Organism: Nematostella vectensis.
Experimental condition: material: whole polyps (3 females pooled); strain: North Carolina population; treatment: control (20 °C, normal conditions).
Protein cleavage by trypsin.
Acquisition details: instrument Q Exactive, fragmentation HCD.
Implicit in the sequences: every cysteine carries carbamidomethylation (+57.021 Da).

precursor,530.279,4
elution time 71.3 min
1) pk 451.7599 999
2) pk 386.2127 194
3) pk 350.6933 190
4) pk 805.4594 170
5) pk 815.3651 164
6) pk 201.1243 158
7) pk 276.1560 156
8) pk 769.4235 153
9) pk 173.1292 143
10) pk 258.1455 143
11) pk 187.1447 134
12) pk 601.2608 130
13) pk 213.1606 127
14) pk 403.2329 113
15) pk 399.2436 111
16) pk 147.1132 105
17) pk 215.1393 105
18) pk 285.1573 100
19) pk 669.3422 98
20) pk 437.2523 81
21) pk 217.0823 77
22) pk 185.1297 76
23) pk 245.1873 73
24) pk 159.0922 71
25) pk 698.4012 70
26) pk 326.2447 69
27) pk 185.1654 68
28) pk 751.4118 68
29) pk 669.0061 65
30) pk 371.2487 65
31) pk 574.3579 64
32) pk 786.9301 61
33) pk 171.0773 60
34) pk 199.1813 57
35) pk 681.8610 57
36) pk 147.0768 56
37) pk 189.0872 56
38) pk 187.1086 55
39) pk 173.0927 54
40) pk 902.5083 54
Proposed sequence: LSSEEAGKLDIEKVEVDEK
Est. probability: 90%
Calculated monoisotopic mass: 2117.0740 Da | Matched intensity: 21% | Bond coverage: 6 of 18 | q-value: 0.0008 | Protein's organism: Nematostella vectensis | Stretches of unproven order: S3-E5, G7-D17
Peak annotations:
- 147.1132: y1
- 276.1560: y2
- 751.4118: y13^2+
- 786.9301: y14^2+
- 669.0061: y18^3+
- 201.1243: b2
- 258.1455: y2-H2O
- 173.1292: a2
- 669.3422: y18^3+ 13C